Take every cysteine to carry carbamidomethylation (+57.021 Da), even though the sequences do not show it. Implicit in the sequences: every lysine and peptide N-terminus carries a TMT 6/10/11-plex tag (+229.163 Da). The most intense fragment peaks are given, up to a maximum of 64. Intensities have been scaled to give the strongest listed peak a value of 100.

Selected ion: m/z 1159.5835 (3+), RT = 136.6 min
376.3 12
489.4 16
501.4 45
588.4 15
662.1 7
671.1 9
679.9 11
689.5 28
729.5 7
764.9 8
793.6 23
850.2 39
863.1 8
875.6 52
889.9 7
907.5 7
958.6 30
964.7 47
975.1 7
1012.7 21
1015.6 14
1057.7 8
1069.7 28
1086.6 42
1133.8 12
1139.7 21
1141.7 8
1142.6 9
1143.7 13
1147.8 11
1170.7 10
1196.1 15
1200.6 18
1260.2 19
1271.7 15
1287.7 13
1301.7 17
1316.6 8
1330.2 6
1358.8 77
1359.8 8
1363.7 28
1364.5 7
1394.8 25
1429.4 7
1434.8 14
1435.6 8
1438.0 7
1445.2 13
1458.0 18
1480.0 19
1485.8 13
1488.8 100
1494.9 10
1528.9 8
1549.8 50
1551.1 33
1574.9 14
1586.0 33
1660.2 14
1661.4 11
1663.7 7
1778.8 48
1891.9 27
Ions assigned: 376.3 is y1, 489.4 is y2, 501.4 is b3, 588.4 is b4, 679.9 is y11²⁺, 689.5 is y4, 729.5 is y12²⁺, 764.9 is y13²⁺, 793.6 is y14²⁺, 850.2 is y15²⁺, 875.6 is y6, 889.9 is b16²⁺, 907.5 is y16²⁺, 958.6 is b7, 964.7 is y17²⁺, 975.1 is b18²⁺, 1012.7 is y7, 1015.6 is b8, 1057.7 is y19²⁺, 1069.7 is y8, 1086.6 is b9, 1143.7 is b10, 1170.7 is y9, 1200.6 is b11, 1260.2 is y24²⁺, 1271.7 is y10, 1301.7 is b25²⁺, 1316.6 is y25²⁺, 1330.2 is b26²⁺, 1358.8 is y11, 1359.8 is y11 M+1, 1363.7 is b12, 1364.5 is b12 M+1, 1394.8 is b27²⁺, 1429.4 is b28-H2O²⁺, 1434.8 is b13, 1435.6 is b13 M+1, 1445.2 is y27²⁺, 1458.0 is y12, 1480.0 is y28-H2O²⁺, 1485.8 is b29-H2O²⁺, 1488.8 is y28²⁺, 1494.9 is b29²⁺, 1528.9 is y13, 1549.8 is b14, 1551.1 is b30²⁺, 1574.9 is y30²⁺, 1586.0 is y14, 1663.7 is b15, 1778.8 is b16, 1891.9 is b17
Putative IDs: {"VGDSPCLGAGGYADNDIGAVSTTGHGESILK": 0.99}
Elemental formula: C142[13C]8H240N38[15N]2O52S; Mass error: -0.2 ppm; Matched intensity: 89%; Protein match: Isoaspartyl peptidase/L-asparaginase (ASRGL1, Q7L266)

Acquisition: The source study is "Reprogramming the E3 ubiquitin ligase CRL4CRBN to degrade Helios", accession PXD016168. Sample organism: Homo sapiens. Sample details: run type: fraction series; strain: Jurkat; material: cells; health: T-cell acute lymphoblastic leukemia cell line; time: 4 hours; tmt channels: vehicle (DMSO) x3, ALV1 1 µM, ALV2 1 µM; fraction: 21. The protease here was trypsin. Fragmentation: CID; instrument: Orbitrap Fusion Lumos. MS2 resolution: low (0.5 m/z tolerance).